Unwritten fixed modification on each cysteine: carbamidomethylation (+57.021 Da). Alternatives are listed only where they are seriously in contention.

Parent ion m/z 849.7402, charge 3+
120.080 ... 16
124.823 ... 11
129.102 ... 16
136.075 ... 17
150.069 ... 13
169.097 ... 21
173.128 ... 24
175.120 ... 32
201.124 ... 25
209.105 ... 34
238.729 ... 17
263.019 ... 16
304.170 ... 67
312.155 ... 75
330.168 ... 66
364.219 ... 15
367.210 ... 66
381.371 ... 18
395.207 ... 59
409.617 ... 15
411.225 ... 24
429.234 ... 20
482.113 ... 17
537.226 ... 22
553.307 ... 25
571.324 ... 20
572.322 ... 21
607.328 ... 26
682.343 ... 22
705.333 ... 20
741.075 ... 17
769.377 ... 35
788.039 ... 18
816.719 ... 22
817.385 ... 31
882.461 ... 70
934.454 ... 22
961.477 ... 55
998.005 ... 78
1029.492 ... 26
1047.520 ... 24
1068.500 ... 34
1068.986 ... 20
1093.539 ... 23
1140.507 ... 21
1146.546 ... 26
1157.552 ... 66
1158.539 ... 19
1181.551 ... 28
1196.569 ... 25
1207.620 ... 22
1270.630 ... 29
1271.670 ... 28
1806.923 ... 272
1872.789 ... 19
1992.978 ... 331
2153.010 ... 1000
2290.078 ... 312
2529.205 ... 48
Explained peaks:
ion	m/z
y1	175.12
y4	607.33
y4++	304.17
y14	1806.92
y15++	961.48
y16	1992.98
y17	2153.01
y18	2290.08
y20+++	816.72
b4	395.21
y5-NH3	705.33
y8-NH3	1047.52
y17-NH3++	1068.50
b2-H2O	169.10
b5-H2O	537.23
a4	367.21
internal AH	209.11
immonium F	120.08
Peptide: VSAHCADNLLECILQTDEFRR [90%]
Mods: only the fixed ones; Molecular formula: C106H171N33O36S2; Precursor mass error: -0.7 ppm; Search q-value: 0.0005; Precursor neutral mass: 2546.199 Da; Residues the ladder does not order: S2-A3, N8-D17, E18-R20

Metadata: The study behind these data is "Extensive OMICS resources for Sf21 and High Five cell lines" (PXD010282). Species in the dataset: Spodoptera frugiperda and Trichoplusia ni. Proteins were subjected to digestion with trypsin. Fragment m/z values are singly charged equivalents where a charge could be assigned, and as recorded otherwise.